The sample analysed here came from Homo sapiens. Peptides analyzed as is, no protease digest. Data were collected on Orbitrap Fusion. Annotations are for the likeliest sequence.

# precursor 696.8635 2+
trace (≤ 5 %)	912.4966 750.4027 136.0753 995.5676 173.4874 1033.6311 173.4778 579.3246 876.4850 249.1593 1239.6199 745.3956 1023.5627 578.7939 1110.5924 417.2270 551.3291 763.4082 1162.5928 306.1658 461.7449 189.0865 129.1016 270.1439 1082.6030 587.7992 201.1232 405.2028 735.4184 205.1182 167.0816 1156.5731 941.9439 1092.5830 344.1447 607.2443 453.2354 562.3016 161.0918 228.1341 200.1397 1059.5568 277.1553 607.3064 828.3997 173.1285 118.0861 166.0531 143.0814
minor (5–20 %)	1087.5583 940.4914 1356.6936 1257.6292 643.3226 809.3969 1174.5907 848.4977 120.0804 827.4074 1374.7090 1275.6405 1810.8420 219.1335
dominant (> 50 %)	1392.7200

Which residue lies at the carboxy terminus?
Valine, i.e. V.

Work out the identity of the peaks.
118.0861 is y1 | 219.1335 is y2 | 306.1658 is y3 | 453.2354 is y4 | 750.4027 is y7 | 417.2270 is b3 | 643.3226 is b5 | 827.4074 is b7 | 940.4914 is b8 | 1087.5583 is b9 | 1174.5907 is b10 | 587.7992 is b10++ | 1275.6405 is b11 | 201.1232 is y2-H2O | 579.3246 is b5-CH4SO | 763.4082 is b7-CH4SO | 809.3969 is b7-H2O | 405.2028 is b7-H2O++ | 461.7449 is b8-H2O++ | 1023.5627 is b9-CH4SO | 1110.5924 is b10-CH4SO | 1156.5731 is b10-H2O | 578.7939 is b10-H2O++ | 1257.6292 is b11-H2O | 912.4966 is a8 | 1392.7200 is parent | 120.0804 is immonium F

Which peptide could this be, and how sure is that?
1) RM[+15.9949]LPEPSLFSTV, 0.99

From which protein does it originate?
Teashirt homolog 3 (TSHZ3, Q63HK5), residues 183 to 194.

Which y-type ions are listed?
y1, y2, y3, y4 and y7.